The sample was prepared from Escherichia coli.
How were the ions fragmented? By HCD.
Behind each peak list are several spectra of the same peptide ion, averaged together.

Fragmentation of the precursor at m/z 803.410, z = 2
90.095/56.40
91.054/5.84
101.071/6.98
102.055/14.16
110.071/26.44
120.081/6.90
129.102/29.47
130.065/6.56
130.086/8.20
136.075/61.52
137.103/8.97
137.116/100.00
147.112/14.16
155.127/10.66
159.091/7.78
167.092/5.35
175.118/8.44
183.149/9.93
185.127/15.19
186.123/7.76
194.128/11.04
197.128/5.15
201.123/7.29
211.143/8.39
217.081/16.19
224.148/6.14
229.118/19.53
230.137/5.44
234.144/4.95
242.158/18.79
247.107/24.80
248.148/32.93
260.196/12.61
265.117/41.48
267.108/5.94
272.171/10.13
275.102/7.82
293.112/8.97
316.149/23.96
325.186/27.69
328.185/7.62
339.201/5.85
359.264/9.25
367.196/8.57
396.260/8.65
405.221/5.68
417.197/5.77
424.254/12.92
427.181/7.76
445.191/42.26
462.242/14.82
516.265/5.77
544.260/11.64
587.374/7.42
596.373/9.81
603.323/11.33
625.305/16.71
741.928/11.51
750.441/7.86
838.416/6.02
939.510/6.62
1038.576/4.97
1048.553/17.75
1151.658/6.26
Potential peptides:
1. EYEK[Label:13C(6)15N(2)]PLNVYGYSK[Label:13C(6)15N(2)]	near certain
Modified residues: a heavy SILAC label on K4 and a heavy SILAC label on K13
Chemical formula: C62[13C]12H108N12[15N]4O23
Theoretical neutral mass: 1604.8057 Da
Matched intensity: 39%
Bond coverage: 8 of 12
Protein: ADP-L-glycero-D-manno-heptose-6-epimerase (hldD, P67910)
Taxon: Escherichia coli
Assignments:
155.127 → y1
242.158 → y2
405.221 → y3
462.242 → y4
625.305 → y5
838.416 → y7
1048.553 → y9
293.112 → b2
137.116 → y1-H2O
224.148 → y2-H2O
516.265 → y9-NH3++
275.102 → b2-H2O
102.055 → a1
265.117 → a2
325.186 → PLN internal
424.254 → PLNV internal
136.075 → Imm-Y